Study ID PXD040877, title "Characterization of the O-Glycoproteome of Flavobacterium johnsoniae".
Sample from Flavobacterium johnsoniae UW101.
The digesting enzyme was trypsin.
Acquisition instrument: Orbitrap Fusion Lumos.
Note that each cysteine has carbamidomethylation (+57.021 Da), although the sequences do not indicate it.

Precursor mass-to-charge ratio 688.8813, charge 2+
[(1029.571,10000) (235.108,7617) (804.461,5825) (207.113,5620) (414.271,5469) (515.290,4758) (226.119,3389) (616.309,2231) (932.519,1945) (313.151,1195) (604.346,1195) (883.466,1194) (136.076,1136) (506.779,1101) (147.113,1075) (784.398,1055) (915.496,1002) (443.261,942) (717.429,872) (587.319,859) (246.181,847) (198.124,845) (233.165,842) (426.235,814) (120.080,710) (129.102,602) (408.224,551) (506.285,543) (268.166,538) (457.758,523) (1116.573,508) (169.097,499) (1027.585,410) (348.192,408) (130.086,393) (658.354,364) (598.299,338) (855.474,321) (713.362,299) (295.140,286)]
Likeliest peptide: AYIPQSLW(+3.99)PAVK (prob. 90%)
Modified residues: oxidation to kynurenine on W8
Calculated mass: 1375.7500 Da
Precursor mass error: -1.4 ppm
Matched intensity: 90%
Backbone bonds with an ion: 9 of 11
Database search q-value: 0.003
Observed mass: 1375.748 Da
What each peak is: [(1029.57, "y9"), (235.11, "b2"), (804.46, "y7"), (207.11, "a2"), (414.27, "y4"), (515.29, "y9++"), (226.12, "int(PQ)"), (616.31, "int(PQSLW(+3.99))"), (932.52, "y8"), (313.15, "int(PQS)"), (604.35, "y5"), (136.08, "imm. Y"), (506.78, "y9-NH3++"), (147.11, "y1"), (915.50, "y8-NH3"), (717.43, "y6"), (587.32, "y5-NH3"), (246.18, "y2"), (198.12, "int(PQ-CO)"), (426.24, "int(IPQS)"), (129.10, "y1-H2O"), (506.29, "y9-H2O++"), (268.17, "int(PAV)"), (457.76, "y8-H2O++"), (169.10, "int(PA)"), (348.19, "b3"), (130.09, "y1-NH3"), (713.36, "int(PQSLW(+3.99)P)"), (295.14, "int(PQS-H2O)")]